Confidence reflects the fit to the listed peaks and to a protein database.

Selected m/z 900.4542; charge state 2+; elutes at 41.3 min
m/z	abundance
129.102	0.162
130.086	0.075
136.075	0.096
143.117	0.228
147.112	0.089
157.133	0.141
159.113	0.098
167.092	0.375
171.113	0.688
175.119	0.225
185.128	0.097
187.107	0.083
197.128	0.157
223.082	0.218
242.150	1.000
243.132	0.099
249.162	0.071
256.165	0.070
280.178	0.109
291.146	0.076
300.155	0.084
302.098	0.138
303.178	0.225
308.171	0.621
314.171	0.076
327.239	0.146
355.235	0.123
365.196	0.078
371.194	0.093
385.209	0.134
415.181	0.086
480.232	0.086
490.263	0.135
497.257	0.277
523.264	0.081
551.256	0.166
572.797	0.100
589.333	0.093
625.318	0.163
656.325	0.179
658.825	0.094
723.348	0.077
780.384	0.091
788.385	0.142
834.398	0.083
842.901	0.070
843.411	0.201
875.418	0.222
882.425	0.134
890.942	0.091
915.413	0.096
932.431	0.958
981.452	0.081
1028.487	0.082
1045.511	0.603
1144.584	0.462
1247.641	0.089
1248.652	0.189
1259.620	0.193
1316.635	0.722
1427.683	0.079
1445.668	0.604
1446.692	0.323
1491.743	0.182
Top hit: VAALEGDVLGSYQH[Carbamidomethyl]GAR (likely, 75%)
Neutral mass: 1798.894 Da
Peak annotations:
b3 242.150
y8 932.431
y12 1316.635
b2 171.113
y13 1445.668
y9 1045.511
y10 1144.584
y4 497.257
a2 143.117
y1 175.119
y3 303.178
y7 875.418
y11 1259.620
b7 656.325
y5 625.318
a4 327.239
y6 788.385
internal-AL-CO 157.133
internal-EGD 302.098
internal-AALE 385.209
b4 355.235
y10 2+ 572.797
internal-LE 243.132
internal-AL 185.128
immonium Y 136.075
y8-NH3 915.413
y12 2+ 658.825
internal-ALEG 371.194
internal-LEGD 415.181
y4-NH3 480.232
internal-LEG 300.155
y9-NH3 1028.487
y9 2+ 523.264
y13-H2O 1427.683
y13 2+ 723.348
internal-ALE 314.171
internal-AAL 256.165

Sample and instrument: Sample origin: Escherichia coli. Cleaved with trypsin. Fragmentation: HCD; instrument: Q Exactive.